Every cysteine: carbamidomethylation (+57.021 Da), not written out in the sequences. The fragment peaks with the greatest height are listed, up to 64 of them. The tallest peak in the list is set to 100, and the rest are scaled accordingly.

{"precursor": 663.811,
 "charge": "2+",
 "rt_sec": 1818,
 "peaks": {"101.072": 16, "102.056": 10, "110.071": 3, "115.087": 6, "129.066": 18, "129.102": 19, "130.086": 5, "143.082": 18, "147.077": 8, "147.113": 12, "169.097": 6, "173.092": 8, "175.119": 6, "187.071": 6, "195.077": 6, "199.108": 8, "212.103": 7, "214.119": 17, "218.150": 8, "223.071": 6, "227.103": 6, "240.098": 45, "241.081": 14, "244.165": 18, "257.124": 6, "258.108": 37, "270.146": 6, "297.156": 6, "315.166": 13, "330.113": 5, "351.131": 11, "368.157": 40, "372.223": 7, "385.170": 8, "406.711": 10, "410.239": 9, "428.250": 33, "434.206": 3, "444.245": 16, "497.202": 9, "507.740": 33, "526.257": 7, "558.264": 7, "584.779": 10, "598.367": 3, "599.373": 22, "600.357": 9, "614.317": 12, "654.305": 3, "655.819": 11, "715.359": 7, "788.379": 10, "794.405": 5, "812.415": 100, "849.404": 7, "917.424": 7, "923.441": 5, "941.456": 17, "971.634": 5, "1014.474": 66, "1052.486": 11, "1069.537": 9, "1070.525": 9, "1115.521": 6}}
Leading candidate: Q(deam)QQEPTGEPSPK, 90% / QQ(deam)QEPTGEPSPK, 5%
The peaks do not settle the modification site.
Mods: deamidation on Q1
Elemental formula: C55H87N15O23
Cleavages seen: 8 of 11
Protein match: High mobility group protein HMGI-C (HMGA2, P52926)
Species: Homo sapiens
Measured neutral mass: 1325.607 Da
Annotated peaks for the leading candidate: 812.415 y8 | 240.098 b2-H2O | 368.157 b3-H2O | 258.108 b2 | 428.250 y4 | 129.102 y1-H2O | 244.165 y2 | 941.456 y9 | 101.072 imm(Q) | 241.081 b2-NH3 | 614.317 y6 | 147.113 y1 | 1052.486 y10-NH3 | 102.056 a1 | 406.711 y8 2+ | 410.239 y4-H2O | 497.202 b4-H2O | 199.108 int. PT | 385.170 int. EPTG | 526.257 y10-H2O 2+ | 715.359 y7 | 227.103 int. EP | 257.124 int. QQ | 187.071 int. GE | 130.086 y1-NH3 | 923.441 y9-H2O | 794.405 y8-H2O

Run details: The material is from Homo sapiens. The sample: material: cell line; strain: A2780. The protease here was trypsin. Peptide fragmentation: HCD.